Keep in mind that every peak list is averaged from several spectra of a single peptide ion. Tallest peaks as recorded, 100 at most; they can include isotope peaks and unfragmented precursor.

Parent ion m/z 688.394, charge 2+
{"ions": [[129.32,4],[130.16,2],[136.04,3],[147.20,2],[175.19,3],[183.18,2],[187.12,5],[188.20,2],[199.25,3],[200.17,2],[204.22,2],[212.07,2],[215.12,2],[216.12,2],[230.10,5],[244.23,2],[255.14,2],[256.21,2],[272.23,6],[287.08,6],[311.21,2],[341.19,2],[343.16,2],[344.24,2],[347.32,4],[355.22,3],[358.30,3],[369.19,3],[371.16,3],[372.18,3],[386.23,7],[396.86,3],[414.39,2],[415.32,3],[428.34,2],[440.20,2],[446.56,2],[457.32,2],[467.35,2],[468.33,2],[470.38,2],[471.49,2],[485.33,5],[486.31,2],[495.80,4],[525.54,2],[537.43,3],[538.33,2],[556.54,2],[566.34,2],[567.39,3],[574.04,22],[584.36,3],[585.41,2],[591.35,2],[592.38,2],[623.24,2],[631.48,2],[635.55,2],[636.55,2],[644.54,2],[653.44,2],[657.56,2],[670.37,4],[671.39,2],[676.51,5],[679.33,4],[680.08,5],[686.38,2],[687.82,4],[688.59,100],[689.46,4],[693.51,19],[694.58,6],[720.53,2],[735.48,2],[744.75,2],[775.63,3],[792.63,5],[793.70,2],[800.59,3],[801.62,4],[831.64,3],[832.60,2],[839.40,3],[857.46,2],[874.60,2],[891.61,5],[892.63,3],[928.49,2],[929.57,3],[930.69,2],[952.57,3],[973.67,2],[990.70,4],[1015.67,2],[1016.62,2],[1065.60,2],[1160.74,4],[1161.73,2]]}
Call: NDGVVVVPAPRPR
Confidence in the match: 0.99
Could also be: none
Theoretical neutral mass: 1374.7732 Da | Explained intensity: 33% | Cleavages seen: 10 of 12
Peak labels:
- 175.19: y1
- 212.07: b2-18
- 230.10: b2
- 255.14: y2-17
- 272.23: y2
- 287.08: b3
- 347.32: y6^2
- 358.30: a4
- 369.19: b4-17
- 386.23: b4
- 396.86: y7^2
- 428.34: y3
- 446.56: y8^2
- 457.32: a5
- 467.35: b5-18
- 485.33: b5
- 566.34: b6-18
- 574.04: y11^2
- 584.36: b6
- 631.48: y12^2
- 693.51: y6
- 694.58: y6 iso1
- 792.63: y7
- 793.70: y7 iso1
- 874.60: y8-17
- 891.61: y8
- 892.63: y8 iso1
- 973.67: y9-17
- 990.70: y9

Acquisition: Species of origin: Zea mays. Fragmented using HCD. MS2 resolution: low (0.5 m/z tolerance).